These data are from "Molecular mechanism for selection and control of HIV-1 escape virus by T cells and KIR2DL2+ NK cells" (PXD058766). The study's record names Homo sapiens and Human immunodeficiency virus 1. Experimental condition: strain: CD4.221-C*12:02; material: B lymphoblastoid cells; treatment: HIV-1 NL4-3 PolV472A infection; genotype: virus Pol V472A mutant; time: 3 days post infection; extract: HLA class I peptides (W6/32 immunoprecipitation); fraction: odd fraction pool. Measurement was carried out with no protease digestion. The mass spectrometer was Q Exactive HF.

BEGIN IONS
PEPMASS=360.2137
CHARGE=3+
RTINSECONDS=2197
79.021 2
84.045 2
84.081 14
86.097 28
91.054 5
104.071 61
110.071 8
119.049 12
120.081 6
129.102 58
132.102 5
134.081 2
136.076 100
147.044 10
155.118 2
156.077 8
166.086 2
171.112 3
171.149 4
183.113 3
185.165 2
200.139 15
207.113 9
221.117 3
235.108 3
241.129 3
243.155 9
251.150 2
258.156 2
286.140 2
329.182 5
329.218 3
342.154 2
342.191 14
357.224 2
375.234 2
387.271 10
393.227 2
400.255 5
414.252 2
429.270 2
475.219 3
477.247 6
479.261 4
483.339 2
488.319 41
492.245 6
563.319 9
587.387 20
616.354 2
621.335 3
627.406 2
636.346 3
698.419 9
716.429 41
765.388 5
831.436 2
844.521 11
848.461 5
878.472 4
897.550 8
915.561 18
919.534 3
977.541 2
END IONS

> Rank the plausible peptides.
YAKEVTRVL
Conf.: 99%

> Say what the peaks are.
y1 at 132.102, y3 at 387.271, y4 at 488.319, y5 at 587.387, y6 at 716.429, y7 at 844.521, y8 at 915.561, b2 at 235.108, b4 at 492.245, b7 at 848.461, y6-H2O at 698.419, y7-NH3^2 at 414.252, y8-H2O at 897.550, b4-NH3 at 475.219, b7-NH3 at 831.436, a2 at 207.113, AK internal at 200.139, TR internal at 258.156, AKE internal at 329.182, VTR internal at 357.224, E-H2O immonium at 84.045, K-NH3 immonium at 84.081, L/I immonium at 86.097, Y immonium at 136.076

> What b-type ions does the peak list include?
b2, b4 and b7.